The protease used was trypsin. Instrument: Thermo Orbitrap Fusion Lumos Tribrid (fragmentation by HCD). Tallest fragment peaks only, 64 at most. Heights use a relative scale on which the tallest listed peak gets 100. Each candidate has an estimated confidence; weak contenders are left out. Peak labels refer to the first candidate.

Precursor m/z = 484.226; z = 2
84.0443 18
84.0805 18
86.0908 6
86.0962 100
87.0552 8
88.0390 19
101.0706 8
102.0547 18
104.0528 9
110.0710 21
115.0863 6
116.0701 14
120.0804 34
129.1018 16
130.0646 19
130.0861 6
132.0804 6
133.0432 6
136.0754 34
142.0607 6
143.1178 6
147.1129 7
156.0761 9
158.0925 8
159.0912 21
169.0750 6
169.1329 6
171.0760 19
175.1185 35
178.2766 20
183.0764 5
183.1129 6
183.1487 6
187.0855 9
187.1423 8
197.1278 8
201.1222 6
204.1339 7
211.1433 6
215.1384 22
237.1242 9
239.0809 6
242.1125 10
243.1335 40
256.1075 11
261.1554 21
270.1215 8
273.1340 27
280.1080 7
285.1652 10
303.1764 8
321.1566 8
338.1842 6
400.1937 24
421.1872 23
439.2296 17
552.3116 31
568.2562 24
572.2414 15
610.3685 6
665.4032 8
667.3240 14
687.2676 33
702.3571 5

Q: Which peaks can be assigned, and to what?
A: 84.0805: immonium K-NH3 | 87.0552: a1 | 120.0804: immonium F | 129.1018: y1-H2O | 130.0861: y1-NH3 | 133.0432: immonium C(cam) | 147.1129: y1 | 159.0912: immonium W | 204.1339: y2 | 261.1554: y3 | 273.1340: a2 | 400.1937: b3 | 421.1872: y4 | 568.2562: y5 | 667.3240: y6

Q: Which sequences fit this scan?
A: NWVFC(cam)GGK
ID confidence: 0.99